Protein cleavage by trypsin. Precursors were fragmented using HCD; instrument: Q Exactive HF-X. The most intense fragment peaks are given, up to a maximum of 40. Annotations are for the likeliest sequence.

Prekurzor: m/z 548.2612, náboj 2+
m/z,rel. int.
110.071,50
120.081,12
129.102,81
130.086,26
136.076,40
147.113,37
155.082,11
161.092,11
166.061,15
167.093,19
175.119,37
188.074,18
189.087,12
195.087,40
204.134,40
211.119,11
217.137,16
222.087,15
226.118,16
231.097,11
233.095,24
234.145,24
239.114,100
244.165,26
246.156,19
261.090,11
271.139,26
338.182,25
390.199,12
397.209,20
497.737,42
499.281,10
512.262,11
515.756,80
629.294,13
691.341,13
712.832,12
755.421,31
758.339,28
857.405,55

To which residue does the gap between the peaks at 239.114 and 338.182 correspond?
The spacing of 99.068 matches valine (V), whose residue mass is 99.068.

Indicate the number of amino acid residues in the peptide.
The peptide is 9 residues long.

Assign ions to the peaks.
110.071 (Imm-H); 129.102 (y1-H2O); 130.086 (y1-NH3); 136.076 (Imm-Y); 147.113 (y1); 211.119 (a2); 231.097 (int. ET); 233.095 (int. TM); 234.145 (y2); 239.114 (b2); 338.182 (b3); 397.209 (y3); 497.737 (y8^2); 629.294 (y5); 758.339 (y6); 857.405 (y7)

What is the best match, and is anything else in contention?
{"THVETMYSK": "near certain, 99%"}

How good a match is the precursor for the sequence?
The error is +1.1 ppm, given a calculated m/z of 548.2606.